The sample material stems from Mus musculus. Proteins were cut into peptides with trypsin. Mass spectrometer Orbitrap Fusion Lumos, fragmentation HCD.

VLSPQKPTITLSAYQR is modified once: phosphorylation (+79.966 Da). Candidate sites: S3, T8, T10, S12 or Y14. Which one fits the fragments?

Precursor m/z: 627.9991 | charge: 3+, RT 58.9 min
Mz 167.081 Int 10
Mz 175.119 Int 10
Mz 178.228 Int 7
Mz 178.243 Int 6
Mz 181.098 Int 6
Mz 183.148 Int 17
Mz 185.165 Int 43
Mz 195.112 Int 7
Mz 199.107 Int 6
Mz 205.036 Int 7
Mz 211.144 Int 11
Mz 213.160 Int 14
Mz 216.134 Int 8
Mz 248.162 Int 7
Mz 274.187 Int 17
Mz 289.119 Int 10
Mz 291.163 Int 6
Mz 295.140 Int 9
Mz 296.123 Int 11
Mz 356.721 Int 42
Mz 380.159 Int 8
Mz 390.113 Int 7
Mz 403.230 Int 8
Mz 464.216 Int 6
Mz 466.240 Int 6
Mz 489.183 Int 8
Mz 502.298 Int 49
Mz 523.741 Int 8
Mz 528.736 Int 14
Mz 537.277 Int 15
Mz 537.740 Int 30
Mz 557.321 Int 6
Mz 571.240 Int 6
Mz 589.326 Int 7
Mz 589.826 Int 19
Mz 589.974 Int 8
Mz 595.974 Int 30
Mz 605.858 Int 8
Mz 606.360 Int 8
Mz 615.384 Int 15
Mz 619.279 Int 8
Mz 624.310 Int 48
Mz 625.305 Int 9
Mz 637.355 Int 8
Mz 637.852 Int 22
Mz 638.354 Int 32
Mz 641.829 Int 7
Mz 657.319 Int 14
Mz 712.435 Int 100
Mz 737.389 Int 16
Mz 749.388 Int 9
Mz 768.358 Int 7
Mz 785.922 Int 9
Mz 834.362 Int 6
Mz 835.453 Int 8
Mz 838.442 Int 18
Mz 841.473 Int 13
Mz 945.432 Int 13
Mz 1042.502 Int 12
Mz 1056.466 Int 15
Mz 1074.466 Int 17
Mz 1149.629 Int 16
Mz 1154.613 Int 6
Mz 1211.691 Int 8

It is on S3, making the peptide VLS[Phospho]PQKPTITLSAYQR. On the basis of b3 at 380.159 and y10 at 1149.629, the site that fits is S3, not T8. Take b3 at 380.159, y7 at 838.442 and y10 at 1149.629: this evidence fits S3 and not T10. Compatible with y5 at 624.310, y7 at 838.442 and y10 at 1149.629: S3. Not compatible: S12.

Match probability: 98%
Explained peaks:
- 175.119: y1
- 466.240: y3
- 537.277: y4
- 624.310: y5
- 737.389: y6
- 838.442: y7
- 1149.629: y10
- 213.160: b2
- 380.159: b3
- 185.165: a2